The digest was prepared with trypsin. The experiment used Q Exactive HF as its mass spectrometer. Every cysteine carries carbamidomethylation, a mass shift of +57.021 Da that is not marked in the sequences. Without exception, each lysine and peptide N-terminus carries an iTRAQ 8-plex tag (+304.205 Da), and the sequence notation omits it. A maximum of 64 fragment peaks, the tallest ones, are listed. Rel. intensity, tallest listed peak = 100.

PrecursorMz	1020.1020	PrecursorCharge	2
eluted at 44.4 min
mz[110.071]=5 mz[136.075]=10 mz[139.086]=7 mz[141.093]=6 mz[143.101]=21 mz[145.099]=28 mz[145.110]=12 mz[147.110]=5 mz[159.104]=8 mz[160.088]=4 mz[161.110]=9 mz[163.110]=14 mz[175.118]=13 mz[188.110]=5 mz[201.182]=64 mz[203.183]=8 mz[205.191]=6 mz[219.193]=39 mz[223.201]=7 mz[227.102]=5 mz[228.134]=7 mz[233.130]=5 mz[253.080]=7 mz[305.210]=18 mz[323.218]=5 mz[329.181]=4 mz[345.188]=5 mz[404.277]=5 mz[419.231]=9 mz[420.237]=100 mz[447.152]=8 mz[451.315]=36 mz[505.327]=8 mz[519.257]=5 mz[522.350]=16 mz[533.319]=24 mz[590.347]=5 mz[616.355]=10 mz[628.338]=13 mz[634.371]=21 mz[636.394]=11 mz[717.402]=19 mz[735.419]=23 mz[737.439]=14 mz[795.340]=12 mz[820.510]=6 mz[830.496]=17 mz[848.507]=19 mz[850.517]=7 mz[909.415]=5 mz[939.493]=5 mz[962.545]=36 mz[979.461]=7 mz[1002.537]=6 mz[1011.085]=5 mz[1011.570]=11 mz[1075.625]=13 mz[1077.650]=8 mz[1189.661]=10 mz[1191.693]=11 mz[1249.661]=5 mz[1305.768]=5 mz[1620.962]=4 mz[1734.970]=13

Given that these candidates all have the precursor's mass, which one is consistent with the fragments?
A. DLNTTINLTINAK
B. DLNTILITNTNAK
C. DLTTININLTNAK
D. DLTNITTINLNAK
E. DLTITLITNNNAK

Chosen: C (DLTTININLTNAK). Matched b and y ion counts: 9 for A, 6 for B, 15 for C, 8 for D and 8 for E.

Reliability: 99%
Peak annotations: int. IN (228.134), intact tag (305.210), int. TIN (329.181), b1 (420.237), y1 (451.315), a2 (505.327), y2 (522.350), b2 (533.319), b3-H2O (616.355), b3 (634.371), y3 (636.394), b4-H2O (717.402), b4 (735.419), y4 (737.439), b5-H2O (830.496), b5 (848.507), y5 (850.517), b6 (962.545), parent-H2O++ (1011.085), parent-NH3++ (1011.570), b7 (1075.625), y7 (1077.650), b8 (1189.661), y8 (1191.693)